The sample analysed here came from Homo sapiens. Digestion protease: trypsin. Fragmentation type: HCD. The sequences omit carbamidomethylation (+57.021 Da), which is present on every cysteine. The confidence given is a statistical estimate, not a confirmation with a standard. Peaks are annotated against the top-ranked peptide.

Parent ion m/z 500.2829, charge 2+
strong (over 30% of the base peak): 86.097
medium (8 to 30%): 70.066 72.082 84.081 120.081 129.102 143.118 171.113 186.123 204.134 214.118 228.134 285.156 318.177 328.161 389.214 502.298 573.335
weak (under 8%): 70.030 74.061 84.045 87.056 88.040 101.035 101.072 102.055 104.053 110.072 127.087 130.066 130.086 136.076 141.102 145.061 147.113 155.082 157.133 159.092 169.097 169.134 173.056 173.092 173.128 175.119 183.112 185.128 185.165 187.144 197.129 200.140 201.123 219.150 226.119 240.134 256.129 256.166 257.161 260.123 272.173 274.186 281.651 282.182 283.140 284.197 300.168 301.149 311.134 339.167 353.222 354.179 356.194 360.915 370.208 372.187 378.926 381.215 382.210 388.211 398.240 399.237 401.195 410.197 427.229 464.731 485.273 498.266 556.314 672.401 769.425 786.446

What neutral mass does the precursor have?
First m/z − 1.00728, then × 2: 998.551 Da.

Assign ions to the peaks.
m/z 72.082: immonium V
m/z 84.081: immonium K-NH3
m/z 86.097: immonium L/I
m/z 87.056: immonium N
m/z 101.035: b(1)
m/z 129.102: y(1)-H2O
m/z 130.086: y(1)-NH3
m/z 143.118: int. VA-CO
m/z 147.113: y(1)
m/z 157.133: int. AL-CO
m/z 171.113: int. VA
m/z 185.128: int. AL
m/z 186.123: a(2)
m/z 200.140: int. IN-CO
m/z 204.134: y(2)
m/z 214.118: b(2)
m/z 228.134: int. IN
m/z 256.166: int. ALA
m/z 284.197: int. VAL
m/z 285.156: int. NVA
m/z 300.168: a(3)
m/z 301.149: y(3)-NH3
m/z 311.134: b(3)-NH3
m/z 318.177: y(3)
m/z 328.161: b(3)
m/z 356.194: int. LANG
m/z 370.208: int. ALAN
m/z 372.187: y(4)-NH3
m/z 389.214: y(4)
m/z 398.240: int. INVA
m/z 399.237: a(4)
m/z 427.229: b(4)
m/z 485.273: y(5)-NH3
m/z 498.266: b(5)
m/z 502.298: y(5)
m/z 556.314: y(6)-NH3
m/z 573.335: y(6)
m/z 672.401: y(7)
m/z 769.425: y(8)-NH3
m/z 786.446: y(8)

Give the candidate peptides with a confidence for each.
* (carb)-GINVALANGK (prob. 99%)

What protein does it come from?
Protein FAM3C (FAM3C, Q92520), residues 103 to 112.

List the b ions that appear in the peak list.
b1, b2, b3, b4 and b5.

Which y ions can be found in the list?
y1, y2, y3, y4, y5, y6, y7 and y8.